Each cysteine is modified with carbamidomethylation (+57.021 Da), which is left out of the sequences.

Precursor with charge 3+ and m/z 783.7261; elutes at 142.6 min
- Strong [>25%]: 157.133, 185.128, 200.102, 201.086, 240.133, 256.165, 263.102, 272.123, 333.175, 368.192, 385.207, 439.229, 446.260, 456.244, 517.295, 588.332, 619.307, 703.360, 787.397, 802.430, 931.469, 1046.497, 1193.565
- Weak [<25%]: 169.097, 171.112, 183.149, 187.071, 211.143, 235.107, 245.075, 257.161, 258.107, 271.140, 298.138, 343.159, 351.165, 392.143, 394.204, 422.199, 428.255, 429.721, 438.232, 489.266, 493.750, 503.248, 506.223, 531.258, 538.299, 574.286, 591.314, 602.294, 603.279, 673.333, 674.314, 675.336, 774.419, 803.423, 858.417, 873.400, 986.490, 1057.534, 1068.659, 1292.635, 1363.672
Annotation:
* 1193.565 = y11
* 185.128 = b2
* 1046.497 = y10
* 703.360 = y7
* 157.133 = a2
* 368.192 = int(PAAQ)
* 333.175 = y3
* 446.260 = y4
* 439.229 = int(PAAQA)
* 272.123 = int(AEA)
* 588.332 = y6
* 802.430 = y8
* 619.307 = b6
* 201.086 = int(AE)
* 931.469 = y9
* 517.295 = y5
* 456.244 = b5
* 256.165 = b3
* 240.133 = int(PAA)
* 263.102 = int(FD)
* 200.102 = int(AQ)
* 385.207 = b4
* 787.397 = b8
* 1292.635 = y12
* 169.097 = int(PA)
* 1363.672 = y13
* 538.299 = int(PAAQAV)
* 1057.534 = b11
* 392.143 = int(FDE)
* 235.107 = int(AY)
* 245.075 = int(DE)
* 271.140 = int(AAQ)
* 258.107 = int(DAA)
* 187.071 = int(DA)
* 591.314 = a6
* 438.232 = b5-H2O
* 986.490 = b10
* 171.112 = int(AV)
* 673.333 = y13-H2O++
ID: ALAEAYPAAQAVFDEVDAALGEK
Conf.: near certain
Modified residues: none
Formula: C105H161N25O36
Theoretical neutral mass: 2348.1536 Da
Error: +1.2 ppm
Share of listed intensity explained: 81%
Bond coverage: 17 of 22
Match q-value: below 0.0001
Protein: Malonyl CoA-acyl carrier protein transacylase (fabD, Q5LR55)
Location: 20-42
Taxon: Ruegeria pomeroyi
Measured neutral mass: 2348.156 Da
Order not fixed by the main ion series: A1-L2, P7-A8, A9-Q10, G21-K23

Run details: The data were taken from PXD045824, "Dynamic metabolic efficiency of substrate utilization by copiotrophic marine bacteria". Organisms in this study: Alteromonas macleodii and Ruegeria pomeroyi DSS-3. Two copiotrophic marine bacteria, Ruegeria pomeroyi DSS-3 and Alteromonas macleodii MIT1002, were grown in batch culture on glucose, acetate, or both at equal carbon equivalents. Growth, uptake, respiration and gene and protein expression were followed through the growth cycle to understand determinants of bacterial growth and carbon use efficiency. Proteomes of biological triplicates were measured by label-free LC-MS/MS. Sample conditions: strain: DSS-3; material: cells; medium: acetate. Protein cleavage by trypsin. Recorded on Orbitrap Fusion.